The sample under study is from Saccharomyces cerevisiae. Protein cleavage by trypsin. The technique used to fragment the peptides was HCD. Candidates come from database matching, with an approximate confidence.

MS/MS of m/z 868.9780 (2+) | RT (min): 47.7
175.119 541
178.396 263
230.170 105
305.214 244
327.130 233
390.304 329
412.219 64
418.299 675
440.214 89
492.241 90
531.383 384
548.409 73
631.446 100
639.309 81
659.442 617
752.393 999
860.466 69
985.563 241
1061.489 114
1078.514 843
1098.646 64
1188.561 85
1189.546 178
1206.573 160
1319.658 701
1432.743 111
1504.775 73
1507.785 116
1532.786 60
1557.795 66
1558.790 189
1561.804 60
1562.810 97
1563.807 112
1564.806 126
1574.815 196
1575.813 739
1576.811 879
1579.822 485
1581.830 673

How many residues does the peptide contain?
A total of 12 residues.

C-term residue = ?
R (arginine).

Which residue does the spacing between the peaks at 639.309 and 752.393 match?
Difference 113.084, in line with leucine or isoleucine (L/I) (residue mass 113.084).

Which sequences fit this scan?
1. [TMTpro]-ILQPNDIFTTDR 99%

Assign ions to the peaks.
y1	175.119
y4	492.241
y5	639.309
y6	752.393
y9	1078.514
y10	1206.573
y11	1319.658
b1	418.299
b2	531.383
b3	659.442
b6	985.563
b7	1098.646
y9-NH3	1061.489
y10-H2O	1188.561
y10-NH3	1189.546
a1	390.304
a3	631.446
prec-NH3 2+	860.466
int PND	327.130
int PNDI	440.214
tag ion	305.214

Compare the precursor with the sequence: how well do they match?
Expected m/z 868.9787; deviation -0.9 ppm.

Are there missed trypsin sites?
No, none.